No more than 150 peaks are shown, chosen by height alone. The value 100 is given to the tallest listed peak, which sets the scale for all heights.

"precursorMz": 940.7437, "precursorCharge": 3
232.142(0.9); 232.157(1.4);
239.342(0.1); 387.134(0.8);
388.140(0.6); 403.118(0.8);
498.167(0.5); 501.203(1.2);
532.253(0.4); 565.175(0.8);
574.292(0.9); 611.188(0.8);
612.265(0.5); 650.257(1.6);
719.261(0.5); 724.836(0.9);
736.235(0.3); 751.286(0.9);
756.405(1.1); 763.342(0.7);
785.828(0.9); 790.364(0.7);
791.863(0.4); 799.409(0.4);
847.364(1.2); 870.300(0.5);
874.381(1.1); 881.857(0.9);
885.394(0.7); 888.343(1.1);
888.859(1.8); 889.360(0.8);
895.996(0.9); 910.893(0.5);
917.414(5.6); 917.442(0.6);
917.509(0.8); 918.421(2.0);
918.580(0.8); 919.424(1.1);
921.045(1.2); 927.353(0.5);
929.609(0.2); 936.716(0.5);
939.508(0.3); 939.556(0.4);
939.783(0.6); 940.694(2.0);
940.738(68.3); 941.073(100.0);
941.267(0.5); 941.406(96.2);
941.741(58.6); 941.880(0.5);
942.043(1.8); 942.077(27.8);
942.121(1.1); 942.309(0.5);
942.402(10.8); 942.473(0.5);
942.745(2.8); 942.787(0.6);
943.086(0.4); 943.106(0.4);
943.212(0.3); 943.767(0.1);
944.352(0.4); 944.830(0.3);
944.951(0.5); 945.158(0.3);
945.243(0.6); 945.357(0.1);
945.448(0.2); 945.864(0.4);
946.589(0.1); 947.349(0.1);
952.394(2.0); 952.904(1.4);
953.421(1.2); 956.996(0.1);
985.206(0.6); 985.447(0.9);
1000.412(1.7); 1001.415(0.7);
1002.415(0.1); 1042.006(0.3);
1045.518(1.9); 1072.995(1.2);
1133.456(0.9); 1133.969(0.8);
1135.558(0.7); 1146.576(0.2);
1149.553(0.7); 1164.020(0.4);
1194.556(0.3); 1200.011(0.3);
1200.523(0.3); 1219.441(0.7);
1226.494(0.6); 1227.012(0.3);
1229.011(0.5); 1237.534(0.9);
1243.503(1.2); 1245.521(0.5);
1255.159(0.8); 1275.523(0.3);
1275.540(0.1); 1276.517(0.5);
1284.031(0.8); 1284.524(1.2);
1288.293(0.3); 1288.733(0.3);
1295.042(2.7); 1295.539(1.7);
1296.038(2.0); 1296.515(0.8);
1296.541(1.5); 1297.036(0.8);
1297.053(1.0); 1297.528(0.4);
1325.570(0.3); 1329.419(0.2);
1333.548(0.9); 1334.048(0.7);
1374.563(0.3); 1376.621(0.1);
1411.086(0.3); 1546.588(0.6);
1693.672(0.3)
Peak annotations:
232.142	y2
650.257	y5
763.342	y6
917.414	y8
1045.518	y9
1146.576	y10
724.836	y12 2+
910.893	y15 2+
1226.494	y21 2+
1284.031	y22 2+
612.265	b6
885.394	b8
1000.412	b9
1243.503	b11
1546.588	b13
888.343	b15 2+
952.394	b16 2+
1237.534	b21 2+
1295.042	b22 2+
1275.523	y22-NH3 2+
1164.020	b20-H2O 2+
1229.011	b21-NH3 2+
940.738	parent 3+
532.253	int C[Propionamide]QTK
918.421	y8 M+1
919.424	y8 M+2
941.073	parent 3+ M+1
941.406	parent 3+ M+2
941.741	parent 3+ M+3
952.904	b16 2+ M+1
1001.415	b9 M+1
1002.415	b9 M+2
1284.524	y22 2+ M+1
1295.539	b22 2+ M+1
1296.038	b22 2+ M+2
1296.541	b22 2+ M+3
ID: RPDGEGC[Propionamide]VDENEC[Propionamide]QTKPGIC[Propionamide]EN[Deamidated]GR
Conf.: 0.98
Next best: none
Formula: C110H178N36O45S3; Mass error: +6.5 ppm; Explained intensity: 79%; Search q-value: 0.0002; Organism: Homo sapiens; Residues the ladder does not order: R1-P2, G4-G6, C7-V8, E10-N11, P17-G18, C20-E21, G23-R24

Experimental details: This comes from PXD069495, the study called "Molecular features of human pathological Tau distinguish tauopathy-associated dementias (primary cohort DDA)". The sample under study is from Homo sapiens. Experimental condition: material: cerebral cortex; clinical group: Alzheimer disease; extract: sarkosyl-insoluble fraction. Peptides were generated by digestion with trypsin. The experiment used timsTOF Pro as its mass spectrometer.